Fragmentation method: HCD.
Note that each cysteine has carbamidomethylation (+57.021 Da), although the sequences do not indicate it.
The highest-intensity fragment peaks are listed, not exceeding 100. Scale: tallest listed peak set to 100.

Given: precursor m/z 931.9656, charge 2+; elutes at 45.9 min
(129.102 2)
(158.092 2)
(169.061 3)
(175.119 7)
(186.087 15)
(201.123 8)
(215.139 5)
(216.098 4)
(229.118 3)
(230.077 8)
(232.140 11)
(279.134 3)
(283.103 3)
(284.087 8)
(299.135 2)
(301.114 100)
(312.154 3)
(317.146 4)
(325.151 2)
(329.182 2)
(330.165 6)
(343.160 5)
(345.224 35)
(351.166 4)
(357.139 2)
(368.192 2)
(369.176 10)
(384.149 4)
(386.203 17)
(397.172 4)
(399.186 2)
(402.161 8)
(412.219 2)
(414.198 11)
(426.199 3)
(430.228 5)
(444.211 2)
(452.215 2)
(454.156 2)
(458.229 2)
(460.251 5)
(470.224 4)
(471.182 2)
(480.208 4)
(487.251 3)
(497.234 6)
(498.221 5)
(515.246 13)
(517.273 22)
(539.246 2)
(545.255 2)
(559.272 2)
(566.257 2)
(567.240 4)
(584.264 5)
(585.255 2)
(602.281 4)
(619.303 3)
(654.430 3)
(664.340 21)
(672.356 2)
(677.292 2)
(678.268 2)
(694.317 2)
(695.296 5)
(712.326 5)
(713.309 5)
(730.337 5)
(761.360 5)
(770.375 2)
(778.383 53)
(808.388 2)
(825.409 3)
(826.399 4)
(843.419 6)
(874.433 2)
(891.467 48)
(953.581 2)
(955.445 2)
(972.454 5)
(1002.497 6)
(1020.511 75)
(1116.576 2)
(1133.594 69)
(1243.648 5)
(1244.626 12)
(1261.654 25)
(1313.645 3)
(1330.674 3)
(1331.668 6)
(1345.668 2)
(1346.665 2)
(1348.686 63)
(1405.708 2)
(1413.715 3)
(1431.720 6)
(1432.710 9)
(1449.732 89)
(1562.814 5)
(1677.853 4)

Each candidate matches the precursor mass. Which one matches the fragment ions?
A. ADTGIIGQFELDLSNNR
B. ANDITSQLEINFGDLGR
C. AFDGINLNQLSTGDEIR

B fits best. Tally of matched b and y ions: 3 for A, 24 for B and 2 for C.

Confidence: confident
Peak identities: a(2)+ at 158.092 | b(2)-NH3+ at 169.061 | y(1)+ at 175.119 | b(2)+ at 186.087 | int. DI-CO at 201.123 | int. IT at 215.139 | int. SQ at 216.098 | int. DI at 229.118 | int. ND at 230.077 | y(2)+ at 232.140 | b(3)-H2O+ at 283.103 | b(3)-NH3+ at 284.087 | int. TSQ-H2O at 299.135 | b(3)+ at 301.114 | int. DIT-H2O at 312.154 | int. TSQ at 317.146 | int. SQL at 329.182 | int. DIT at 330.165 | int. NDI at 343.160 | y(3)+ at 345.224 | a(4)+ at 386.203 | b(4)-NH3+ at 397.172 | b(4)+ at 414.198 | int. ITSQ at 430.228 | int. NDIT at 444.211 | y(4)+ at 460.251 | a(5)+ at 487.251 | b(5)-H2O+ at 497.234 | b(5)-NH3+ at 498.221 | b(5)+ at 515.246 | y(5)+ at 517.273 | b(6)-H2O+ at 584.264 | b(6)-NH3+ at 585.255 | b(6)+ at 602.281 | y(6)+ at 664.340 | b(7)-H2O+ at 712.326 | b(7)-NH3+ at 713.309 | b(7)+ at 730.337 | y(7)-NH3+ at 761.360 | y(7)+ at 778.383 | b(8)-H2O+ at 825.409 | b(8)-NH3+ at 826.399 | b(8)+ at 843.419 | y(8)+ at 891.467 | b(9)-NH3+ at 955.445 | b(9)+ at 972.454 | y(9)-H2O+ at 1002.497 | y(9)+ at 1020.511 | y(10)-NH3+ at 1116.576 | y(10)+ at 1133.594 | y(11)-H2O+ at 1243.648 | y(11)-NH3+ at 1244.626 | y(11)+ at 1261.654 | y(12)-H2O+ at 1330.674 | y(12)-NH3+ at 1331.668 | b(12)+ at 1346.665 | y(12)+ at 1348.686 | y(13)-H2O+ at 1431.720 | y(13)-NH3+ at 1432.710 | y(13)+ at 1449.732 | y(14)+ at 1562.814 | y(15)+ at 1677.853